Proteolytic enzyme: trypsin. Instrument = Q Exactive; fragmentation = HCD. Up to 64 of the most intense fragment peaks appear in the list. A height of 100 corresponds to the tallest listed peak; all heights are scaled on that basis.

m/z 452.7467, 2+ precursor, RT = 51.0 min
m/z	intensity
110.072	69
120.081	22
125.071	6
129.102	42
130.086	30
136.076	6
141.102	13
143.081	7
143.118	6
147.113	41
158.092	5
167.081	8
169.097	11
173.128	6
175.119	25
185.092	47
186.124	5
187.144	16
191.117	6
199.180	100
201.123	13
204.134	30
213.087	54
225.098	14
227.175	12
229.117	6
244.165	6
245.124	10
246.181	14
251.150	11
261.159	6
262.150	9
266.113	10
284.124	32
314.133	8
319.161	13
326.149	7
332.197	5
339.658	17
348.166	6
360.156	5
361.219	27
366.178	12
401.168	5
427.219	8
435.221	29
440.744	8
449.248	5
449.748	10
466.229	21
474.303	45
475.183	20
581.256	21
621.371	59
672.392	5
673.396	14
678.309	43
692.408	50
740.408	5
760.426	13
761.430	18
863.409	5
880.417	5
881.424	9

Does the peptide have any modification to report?
Nope.

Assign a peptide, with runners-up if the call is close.
DPAFLVSR (prob. 0.99)

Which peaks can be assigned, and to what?
120.081 Imm-F; 158.092 y1-NH3+; 175.119 y1+; 185.092 a2+; 213.087 b2+; 245.124 y2-NH3+; 262.150 y2+; 266.113 b3-H2O+; 284.124 b3+; 332.197 internal AFL; 361.219 y3+; 474.303 y4+; 621.371 y5+; 692.408 y6+

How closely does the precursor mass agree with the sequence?
m/z calculated: 452.7480. Resulting error: -2.8 ppm.

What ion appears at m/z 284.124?
Assignment for m/z 284.124: b3+, i.e. the first 3 residues (DPA), charge 1+.